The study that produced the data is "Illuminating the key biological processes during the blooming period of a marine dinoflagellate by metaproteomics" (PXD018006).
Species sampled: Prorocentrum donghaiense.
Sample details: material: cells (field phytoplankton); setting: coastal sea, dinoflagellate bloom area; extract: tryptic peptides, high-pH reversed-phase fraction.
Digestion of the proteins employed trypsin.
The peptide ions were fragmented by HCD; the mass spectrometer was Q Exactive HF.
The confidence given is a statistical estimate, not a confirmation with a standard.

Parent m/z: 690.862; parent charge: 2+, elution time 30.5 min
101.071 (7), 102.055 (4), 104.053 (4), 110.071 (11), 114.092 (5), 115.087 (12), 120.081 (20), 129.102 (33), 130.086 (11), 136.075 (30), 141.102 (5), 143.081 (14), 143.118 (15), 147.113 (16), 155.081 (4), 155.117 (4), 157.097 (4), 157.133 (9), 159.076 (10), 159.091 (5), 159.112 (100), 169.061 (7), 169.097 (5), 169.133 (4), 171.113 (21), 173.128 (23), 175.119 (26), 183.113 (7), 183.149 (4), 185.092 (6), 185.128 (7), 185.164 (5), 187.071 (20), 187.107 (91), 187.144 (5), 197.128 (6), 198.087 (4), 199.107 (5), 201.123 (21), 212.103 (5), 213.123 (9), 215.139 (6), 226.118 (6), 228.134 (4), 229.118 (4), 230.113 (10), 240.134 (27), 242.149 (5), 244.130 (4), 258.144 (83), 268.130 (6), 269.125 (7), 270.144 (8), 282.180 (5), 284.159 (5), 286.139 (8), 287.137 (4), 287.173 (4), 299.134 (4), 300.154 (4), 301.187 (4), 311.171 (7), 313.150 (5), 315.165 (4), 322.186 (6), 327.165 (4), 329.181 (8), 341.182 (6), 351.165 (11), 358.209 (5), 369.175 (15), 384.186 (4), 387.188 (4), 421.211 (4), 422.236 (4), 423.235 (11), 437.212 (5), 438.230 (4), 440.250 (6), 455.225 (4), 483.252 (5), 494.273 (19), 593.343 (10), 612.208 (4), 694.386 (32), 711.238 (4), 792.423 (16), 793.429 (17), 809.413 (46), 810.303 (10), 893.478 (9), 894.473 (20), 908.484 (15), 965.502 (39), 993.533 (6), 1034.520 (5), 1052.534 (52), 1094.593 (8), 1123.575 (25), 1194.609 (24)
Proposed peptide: SVAASGVDTVATFR [99%]
Mods: none | Monoisotopic mass: 1379.7045 Da | Share of listed intensity explained: 67% | Bond coverage: 12 of 13 | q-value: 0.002 | Source protein: Uncharacterized protein (PCOR1329_LOCUS60695, A0ABN9VS19) | Neutral mass: 1379.709 Da | Stretches of unproven order: S1-V2
Identified fragments: internal AA-CO at 115.087, imm F at 120.081, internal GV-CO at 129.102, internal AA at 143.081, internal VA-CO at 143.118, internal GV at 157.097, internal AS at 159.076, a_2 at 159.112, b_2-H2O at 169.097, internal VA at 171.113, internal TV-CO at 173.128, y_1 at 175.119, internal TV-H2O at 183.113, b_2 at 187.107, internal TV at 201.123, internal AAS-H2O at 212.103, internal SGV-H2O at 226.118, internal AAS at 230.113, b_3-H2O at 240.134, internal VAA at 242.149, internal SGV at 244.130, b_3 at 258.144, internal AASG at 287.137, a_4 at 301.187, b_4-H2O at 311.171, internal ASGV at 315.165, y_2 at 322.186, b_4 at 329.181, internal DTVA at 387.188, y_3 at 423.235, b_6-H2O at 455.225, y_9^2 at 483.252, y_4 at 494.273, y_5 at 593.343, y_6 at 694.386, y_7 at 809.413, y_8 at 908.484, y_9 at 965.502, y_10-H2O at 1034.520, y_10 at 1052.534, y_11 at 1123.575, y_12 at 1194.609